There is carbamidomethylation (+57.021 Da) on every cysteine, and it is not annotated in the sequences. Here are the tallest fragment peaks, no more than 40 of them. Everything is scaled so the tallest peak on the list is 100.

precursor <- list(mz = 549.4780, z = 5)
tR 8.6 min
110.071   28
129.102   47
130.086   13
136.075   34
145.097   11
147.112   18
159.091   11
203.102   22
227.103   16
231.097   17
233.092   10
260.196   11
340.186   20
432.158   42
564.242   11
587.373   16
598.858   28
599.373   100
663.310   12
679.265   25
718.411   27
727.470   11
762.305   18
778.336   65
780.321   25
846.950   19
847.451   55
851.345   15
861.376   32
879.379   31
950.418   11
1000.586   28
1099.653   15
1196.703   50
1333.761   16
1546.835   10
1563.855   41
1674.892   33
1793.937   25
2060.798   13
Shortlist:
1. VYREDDTATEETHPVSWKPEIIK | 99%
Modified residues: none | Chemical formula: C122H187N31O41 | Mass error: +1.3 ppm | Intensity explained: 75% | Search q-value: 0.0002 | Measured neutral mass: 2742.354 Da
Fragment ions: 110.071 (Imm-H); 129.102 (y1-H2O+); 130.086 (y1-NH3+); 136.075 (Imm-Y); 147.112 (y1+); 159.091 (Imm-W); 203.102 (internal-TE-CO); 227.103 (internal-PE); 231.097 (internal-TE); 260.196 (y2+); 340.186 (internal-PEI); 564.242 (internal-YRED); 598.858 (y10++); 599.373 (y5+); 663.310 (b5+); 727.470 (y6+); 778.336 (b6+); 846.950 (y14++); 861.376 (b7-H2O+); 879.379 (b7+); 950.418 (b8+); 1000.586 (y8+); 1099.653 (y9+); 1196.703 (y10+); 1333.761 (y11+); 1546.835 (y13-NH3+); 1563.855 (y13+); 1674.892 (y14-H2O+); 1793.937 (y15+)

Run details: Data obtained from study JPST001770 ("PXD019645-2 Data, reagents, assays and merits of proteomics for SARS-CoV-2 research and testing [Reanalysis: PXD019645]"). Digest: trypsin. The spectra were recorded on Orbitrap Fusion Lumos.